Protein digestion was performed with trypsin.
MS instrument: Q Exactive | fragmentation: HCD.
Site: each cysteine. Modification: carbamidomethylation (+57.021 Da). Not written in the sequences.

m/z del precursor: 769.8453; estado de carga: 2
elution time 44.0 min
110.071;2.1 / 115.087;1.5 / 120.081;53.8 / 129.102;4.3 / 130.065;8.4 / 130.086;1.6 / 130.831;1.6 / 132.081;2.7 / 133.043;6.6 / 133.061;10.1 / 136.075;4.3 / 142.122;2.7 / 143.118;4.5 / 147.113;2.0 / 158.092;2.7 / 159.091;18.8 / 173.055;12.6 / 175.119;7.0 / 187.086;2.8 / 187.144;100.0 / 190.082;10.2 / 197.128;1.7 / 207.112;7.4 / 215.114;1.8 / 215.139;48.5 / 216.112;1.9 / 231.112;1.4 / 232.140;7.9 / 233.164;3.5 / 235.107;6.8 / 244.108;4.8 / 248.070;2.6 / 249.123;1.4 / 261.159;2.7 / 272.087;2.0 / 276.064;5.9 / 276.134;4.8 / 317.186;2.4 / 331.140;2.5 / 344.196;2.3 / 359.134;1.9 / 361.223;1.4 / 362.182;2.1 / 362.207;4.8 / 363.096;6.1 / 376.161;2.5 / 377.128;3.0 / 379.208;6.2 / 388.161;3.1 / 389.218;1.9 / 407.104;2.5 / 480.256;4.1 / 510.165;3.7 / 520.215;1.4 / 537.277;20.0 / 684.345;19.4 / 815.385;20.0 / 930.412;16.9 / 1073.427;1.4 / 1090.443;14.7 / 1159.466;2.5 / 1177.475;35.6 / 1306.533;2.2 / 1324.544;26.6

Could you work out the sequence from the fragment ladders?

Given a precursor m/z of 769.8453 and a charge of 2+, the neutral mass equals 1537.676 Da.

y series, read from the C-terminus, beginning at water plus a proton (19.018):
y1 175.119: +156.101 = R
y2 232.140: +57.021 = G
y3 379.208: +147.068 = F
y4 480.256: +101.048 = T
y5 537.277: +57.021 = G
y6 684.345: +147.068 = F
y7 815.385: +131.040 = M
y8 930.412: +115.027 = D
y9 1090.443: +160.031 = C(+57.02)
y10 1177.475: +87.032 = S
y11 1324.544: +147.069 = F
Step from the final y ion to the whole peptide (MH+): 214.14 = a gap that could be L/I + T

The b-ion series, read from the N-terminus, with a start of 1.007 (one proton):
b2 215.139: +214.132 = a gap that could be L/I + T
b3 362.207: +147.068 = F

What the steps support is <214.132>FSCDMFGTFGR; they leave the rest open.

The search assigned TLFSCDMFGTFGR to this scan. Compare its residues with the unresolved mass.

The gap of 214.132 is TL, calculated 214.132.
The peptide's calculated mass is 1537.669 Da.

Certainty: 99%
Labelled peaks: y1 at 175.119, y2 at 232.140, y3 at 379.208, y4 at 480.256, y5 at 537.277, y6 at 684.345, y7 at 815.385, y8 at 930.412, y9 at 1090.443, y10 at 1177.475, y11 at 1324.544, b2 at 215.139, b3 at 362.207, y1-NH3 at 158.092, y2-NH3 at 215.114, y3-NH3 at 362.182, y10-H2O at 1159.466, y11-H2O at 1306.533, b2-H2O at 197.128, b3-H2O at 344.196, a2 at 187.144, internal FS-CO at 207.112, internal TF-H2O at 231.112, internal LF-CO at 233.164, internal FS at 235.107, internal SC at 248.070, internal TF at 249.123, internal LF at 261.159, internal CD at 276.064, internal SCD at 363.096, internal CDM at 407.104, internal FSCD at 510.165, imm(F) at 120.081, imm(C(cam)) at 133.043